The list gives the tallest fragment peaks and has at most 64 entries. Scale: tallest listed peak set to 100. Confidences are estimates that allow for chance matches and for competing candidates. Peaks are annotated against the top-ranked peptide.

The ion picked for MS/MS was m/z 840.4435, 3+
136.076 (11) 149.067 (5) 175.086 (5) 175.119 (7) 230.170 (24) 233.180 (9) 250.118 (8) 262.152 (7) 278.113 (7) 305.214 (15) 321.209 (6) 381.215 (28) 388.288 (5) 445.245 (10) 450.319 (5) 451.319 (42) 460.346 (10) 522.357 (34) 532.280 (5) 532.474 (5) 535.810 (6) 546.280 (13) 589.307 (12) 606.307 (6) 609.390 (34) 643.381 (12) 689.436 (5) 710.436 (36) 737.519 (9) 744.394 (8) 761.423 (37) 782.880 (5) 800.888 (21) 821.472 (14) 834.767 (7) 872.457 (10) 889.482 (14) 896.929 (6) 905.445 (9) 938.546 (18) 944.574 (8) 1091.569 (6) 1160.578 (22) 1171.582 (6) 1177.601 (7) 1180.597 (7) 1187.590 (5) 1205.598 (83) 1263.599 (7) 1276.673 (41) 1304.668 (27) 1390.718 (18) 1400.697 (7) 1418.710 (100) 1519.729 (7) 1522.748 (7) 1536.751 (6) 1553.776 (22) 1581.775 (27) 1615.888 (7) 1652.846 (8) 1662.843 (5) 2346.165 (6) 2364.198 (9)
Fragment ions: immonium Y (136.076) | int NY-CO (250.118) | int NY (278.113) | tag ion (305.214) | b4++ (381.215) | b5++ (445.245) | y1 (451.319) | y2 (522.357) | b6++ (546.280) | y3 (609.390) | y4 (710.436) | b4-NH3 (744.394) | b4 (761.423) | b10-NH3++ (782.880) | y5-H2O (821.472) | precursor-NH3+++ (834.767) | b5-NH3 (872.457) | b5 (889.482) | b12-NH3++ (896.929) | b12++ (905.445) | y6 (938.546) | a7 (1177.601) | b7-H2O (1187.590) | b7 (1205.598) | a8 (1276.673) | b8 (1304.668) | a9 (1390.718) | b9-H2O (1400.697) | b9 (1418.710) | a10 (1553.776) | b10 (1581.775) | b11-H2O (1662.843)
Top hit: (tmtpro)-NRADQW(ox)NVNYVETSAK(tmtpro), 90%
Formula: C97[13C]14H173N27[15N]4O35
Monoisotopic mass: 2518.3061 Da
Intensity explained: 72%
Cleavages seen: 11 of 15
Source protein: Ras-related protein Ral-A (Rala, P63321)
Residues: 144-159
Protein's organism: Mus musculus
Measured neutral mass: 2518.309 Da
Order not shown by the fragments: N1-D4, V11-E12

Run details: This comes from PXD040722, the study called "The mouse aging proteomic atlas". The biological material was derived from Mus musculus. Sample details: strain: C57BL/6J; genotype: wild type; mixed in run: ages 6, 15, 24 and 30 months. Protease: trypsin. MS/MS acquired on Orbitrap Fusion Lumos.